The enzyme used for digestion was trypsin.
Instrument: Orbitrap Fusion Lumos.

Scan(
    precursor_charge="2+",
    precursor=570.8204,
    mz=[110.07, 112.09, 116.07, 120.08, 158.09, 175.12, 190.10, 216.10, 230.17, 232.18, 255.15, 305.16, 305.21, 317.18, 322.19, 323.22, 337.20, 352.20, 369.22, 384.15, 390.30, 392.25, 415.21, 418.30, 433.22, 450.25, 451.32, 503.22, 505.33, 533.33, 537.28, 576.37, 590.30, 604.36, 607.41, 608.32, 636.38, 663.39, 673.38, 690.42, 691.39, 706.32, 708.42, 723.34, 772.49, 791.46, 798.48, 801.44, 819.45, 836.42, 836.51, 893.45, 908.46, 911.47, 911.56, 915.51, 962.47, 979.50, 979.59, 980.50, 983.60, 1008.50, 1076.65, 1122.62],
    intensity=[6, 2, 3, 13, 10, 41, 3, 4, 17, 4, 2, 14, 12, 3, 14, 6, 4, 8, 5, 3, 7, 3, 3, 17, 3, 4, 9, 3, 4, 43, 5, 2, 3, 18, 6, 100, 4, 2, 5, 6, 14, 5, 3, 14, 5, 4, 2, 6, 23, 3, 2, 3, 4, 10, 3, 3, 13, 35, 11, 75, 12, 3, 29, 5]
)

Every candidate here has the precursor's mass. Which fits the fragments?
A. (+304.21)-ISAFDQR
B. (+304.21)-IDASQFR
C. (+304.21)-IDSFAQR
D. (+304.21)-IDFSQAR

B

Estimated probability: 99%
Marked peaks:
y1 175.12
y2 322.19
y3 450.25
y4 537.28
y5 608.32
y6 723.34
b1 418.30
b2 533.33
b3 604.36
b4 691.39
b5 819.45
y1-NH3 158.09
y2-NH3 305.16
y3-NH3 433.22
y5-H2O 590.30
y6-NH3 706.32
b4-H2O 673.38
b5-H2O 801.44
a1 390.30
a2 505.33
a3 576.37
a5 791.46
internal SQ 216.10
immonium R-NH3 112.09
immonium F 120.08
whole tag 305.21